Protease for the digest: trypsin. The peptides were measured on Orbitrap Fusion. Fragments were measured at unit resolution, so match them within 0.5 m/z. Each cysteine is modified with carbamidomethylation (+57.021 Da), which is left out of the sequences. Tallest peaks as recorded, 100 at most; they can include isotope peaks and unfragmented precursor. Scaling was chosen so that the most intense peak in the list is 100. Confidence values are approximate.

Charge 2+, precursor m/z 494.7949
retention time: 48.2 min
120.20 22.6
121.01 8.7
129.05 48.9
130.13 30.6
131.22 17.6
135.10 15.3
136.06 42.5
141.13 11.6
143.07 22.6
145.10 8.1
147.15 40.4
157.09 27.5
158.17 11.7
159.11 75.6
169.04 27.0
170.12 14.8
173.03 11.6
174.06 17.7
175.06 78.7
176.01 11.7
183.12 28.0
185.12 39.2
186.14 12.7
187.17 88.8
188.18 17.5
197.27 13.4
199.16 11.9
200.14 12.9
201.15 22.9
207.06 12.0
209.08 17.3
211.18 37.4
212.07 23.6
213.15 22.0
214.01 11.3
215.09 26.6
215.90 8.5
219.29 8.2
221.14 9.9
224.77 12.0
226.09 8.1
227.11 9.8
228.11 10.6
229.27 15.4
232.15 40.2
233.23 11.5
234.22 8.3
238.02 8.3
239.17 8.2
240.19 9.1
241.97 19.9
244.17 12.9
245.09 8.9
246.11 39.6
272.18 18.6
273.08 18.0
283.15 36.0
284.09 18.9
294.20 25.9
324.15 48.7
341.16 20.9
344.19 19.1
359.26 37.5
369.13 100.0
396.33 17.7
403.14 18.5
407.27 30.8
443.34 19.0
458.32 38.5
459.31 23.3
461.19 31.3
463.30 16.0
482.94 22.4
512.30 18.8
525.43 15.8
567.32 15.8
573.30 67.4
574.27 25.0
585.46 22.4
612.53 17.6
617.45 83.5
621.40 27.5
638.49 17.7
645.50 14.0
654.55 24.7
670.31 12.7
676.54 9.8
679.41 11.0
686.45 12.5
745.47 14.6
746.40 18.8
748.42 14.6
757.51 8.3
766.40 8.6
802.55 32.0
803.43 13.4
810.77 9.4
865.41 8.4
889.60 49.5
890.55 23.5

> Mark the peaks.
F immonium at 120.20; y1-H2O at 129.05; y1 at 147.15; a2 at 159.11; b2-H2O at 169.04; b2 at 187.17; b3-H2O at 226.09; b3 at 244.17; y2 at 294.20; y3 at 407.27; y5 at 617.45; y6 at 745.47; y7 at 802.55; y7 M+1 at 803.43; y8 at 889.60; y8 M+1 at 890.55

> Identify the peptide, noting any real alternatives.
VSGQPLLFK
Match confidence: 0.99
Could also be: none close

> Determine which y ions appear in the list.
y1, y2, y3, y5, y6, y7 and y8.

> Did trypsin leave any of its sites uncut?
Missed sites: 0.

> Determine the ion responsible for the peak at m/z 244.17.
m/z 244.17 is assigned as b3, that is, the first 3 residues (VSG), charge 1+.

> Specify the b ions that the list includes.
b2 and b3.